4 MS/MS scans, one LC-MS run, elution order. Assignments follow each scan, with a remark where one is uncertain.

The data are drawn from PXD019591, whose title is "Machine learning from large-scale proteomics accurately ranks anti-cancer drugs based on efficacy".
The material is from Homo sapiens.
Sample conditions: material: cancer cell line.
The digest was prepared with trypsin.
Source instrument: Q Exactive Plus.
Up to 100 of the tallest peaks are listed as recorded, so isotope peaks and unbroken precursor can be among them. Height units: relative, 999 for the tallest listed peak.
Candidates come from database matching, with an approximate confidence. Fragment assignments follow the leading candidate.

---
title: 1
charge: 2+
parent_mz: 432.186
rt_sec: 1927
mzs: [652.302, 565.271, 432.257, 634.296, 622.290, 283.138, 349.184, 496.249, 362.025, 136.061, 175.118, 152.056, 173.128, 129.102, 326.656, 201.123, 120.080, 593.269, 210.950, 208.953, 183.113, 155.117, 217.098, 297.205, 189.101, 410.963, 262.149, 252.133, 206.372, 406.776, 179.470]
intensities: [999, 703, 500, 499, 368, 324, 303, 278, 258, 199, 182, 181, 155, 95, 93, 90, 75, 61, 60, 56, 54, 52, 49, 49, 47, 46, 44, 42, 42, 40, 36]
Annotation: F immonium at 120.08, a_2 at 173.13, y_1 at 175.12, b_2-H2O at 183.11, b_2 at 201.12, y_2 at 262.15, y_5-H3PO4++ at 283.14, y_6-H3PO4++ at 326.66, y_3 at 349.18, y_4 at 496.25, y_5-H3PO4 at 565.27, y_6-H3PO4 at 652.30
Putative peptide: LSS(+79.97)FSSR
P(correct): 0.99
Runners-up: nothing close

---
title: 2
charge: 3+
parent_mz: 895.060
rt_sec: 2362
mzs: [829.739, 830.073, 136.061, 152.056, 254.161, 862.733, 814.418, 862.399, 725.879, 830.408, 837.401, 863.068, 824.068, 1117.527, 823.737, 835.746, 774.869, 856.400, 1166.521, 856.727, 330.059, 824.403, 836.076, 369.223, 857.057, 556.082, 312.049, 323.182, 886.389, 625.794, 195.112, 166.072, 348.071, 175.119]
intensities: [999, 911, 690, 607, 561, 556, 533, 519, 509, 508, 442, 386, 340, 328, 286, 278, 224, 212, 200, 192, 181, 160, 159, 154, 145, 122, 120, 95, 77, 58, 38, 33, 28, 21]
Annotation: y_1 at 175.12, int. PP at 195.11, b_2 at 254.16, b_3-H3PO4 at 323.18, y_3 at 369.22, b_13-H3PO4++ at 625.79, y_14-H3PO4++ at 725.88, y_14++ at 774.87, y_7 at 814.42, p-H3PO4+++ at 862.40, p-H3PO4+++ isotope at 862.73, p-H3PO4+++ 2nd isotope at 863.07, b_18-H3PO4++ at 886.39, y_23-H3PO4++ at 1166.52
Putative peptide: RPS(+79.97)GTGTGPEDGRPSLGS(+79.97)PYGQPPR
P(correct): 0.50
Runners-up: RPSGT(+79.97)GTGPEDGRPSLGS(+79.97)PYGQPPR (0.15); RPSGTGT(+79.97)GPEDGRPSLGS(+79.97)PYGQPPR (0.15); something unlisted (0.20)

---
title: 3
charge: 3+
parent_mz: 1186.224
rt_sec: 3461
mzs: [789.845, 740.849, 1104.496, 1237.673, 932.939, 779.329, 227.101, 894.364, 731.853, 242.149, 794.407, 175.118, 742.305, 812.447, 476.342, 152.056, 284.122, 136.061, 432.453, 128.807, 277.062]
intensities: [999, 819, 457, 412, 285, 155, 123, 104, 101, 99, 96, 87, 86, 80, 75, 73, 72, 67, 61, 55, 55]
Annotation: y_1 at 175.12, int. EP at 227.10, b_2 at 242.15, int. PGE at 284.12, y_13-H3PO4++ at 740.85, y_6 at 779.33, y_13++ at 789.85, b_7 at 812.45, y_7 at 894.36, y_17-H3PO4++ at 932.94, y_9 at 1104.50, b_11 at 1237.67
Putative peptide: LQALKEEPQTVPEMPGETPPLS(+79.97)PIDMESQER
P(correct): 0.90
Runners-up: nothing close

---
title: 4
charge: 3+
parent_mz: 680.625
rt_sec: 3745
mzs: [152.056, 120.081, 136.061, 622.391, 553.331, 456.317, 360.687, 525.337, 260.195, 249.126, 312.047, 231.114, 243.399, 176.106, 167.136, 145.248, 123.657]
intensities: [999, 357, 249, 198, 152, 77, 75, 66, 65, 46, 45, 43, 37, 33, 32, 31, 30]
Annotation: F immonium at 120.08, y_2 at 260.20, y_6++ at 360.69, y_4 at 456.32, y_5-H3PO4 at 525.34, y_6-H3PO4 at 622.39
Putative peptide: ANS(+79.97)TSDSVFTETPS(+79.97)PVLK
P(correct): 0.10
Runners-up: ANSTS(+79.97)DSVFTETPS(+79.97)PVLK (0.10); ANSTSDS(+79.97)VFTETPS(+79.97)PVLK (0.10); ANSTSDSVFTET(+79.97)PS(+79.97)PVLK (0.10); something unlisted (0.60)